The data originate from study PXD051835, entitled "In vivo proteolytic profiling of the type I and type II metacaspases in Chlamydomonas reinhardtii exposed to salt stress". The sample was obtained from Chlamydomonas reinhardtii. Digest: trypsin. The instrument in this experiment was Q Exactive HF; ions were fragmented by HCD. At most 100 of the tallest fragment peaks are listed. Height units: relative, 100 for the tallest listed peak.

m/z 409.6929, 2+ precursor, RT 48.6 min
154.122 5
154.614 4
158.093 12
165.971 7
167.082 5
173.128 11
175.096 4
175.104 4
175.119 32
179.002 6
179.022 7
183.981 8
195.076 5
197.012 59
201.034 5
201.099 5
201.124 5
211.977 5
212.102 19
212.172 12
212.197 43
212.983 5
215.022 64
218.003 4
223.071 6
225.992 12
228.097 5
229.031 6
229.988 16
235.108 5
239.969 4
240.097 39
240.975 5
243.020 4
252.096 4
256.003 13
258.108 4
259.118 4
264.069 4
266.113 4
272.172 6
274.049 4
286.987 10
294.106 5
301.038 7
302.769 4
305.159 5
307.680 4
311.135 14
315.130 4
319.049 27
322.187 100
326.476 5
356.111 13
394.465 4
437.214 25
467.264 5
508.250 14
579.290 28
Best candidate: [-17.0265]-QQAADFR
Confidence: 0.99
Formula: C35H51N11O12
Calculated monoisotopic mass: 817.3719 Da
Error: -0.8 ppm
Share of listed intensity explained: 40%
Bond coverage: 5 of 6
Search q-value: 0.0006
Protein's organism: Chlamydomonas reinhardtii
Residues whose order the peaks leave open: Q1-Q2
Ions assigned: y(1)-NH3 at 158.093; y(1) at 175.119; a(2) at 212.102; b(2)-NH3 at 223.071; b(2) at 240.097; AAD internal at 258.108; b(3)-NH3 at 294.106; y(2)-NH3 at 305.159; b(3) at 311.135; y(2) at 322.187; y(3) at 437.214; y(4) at 508.250; y(5) at 579.290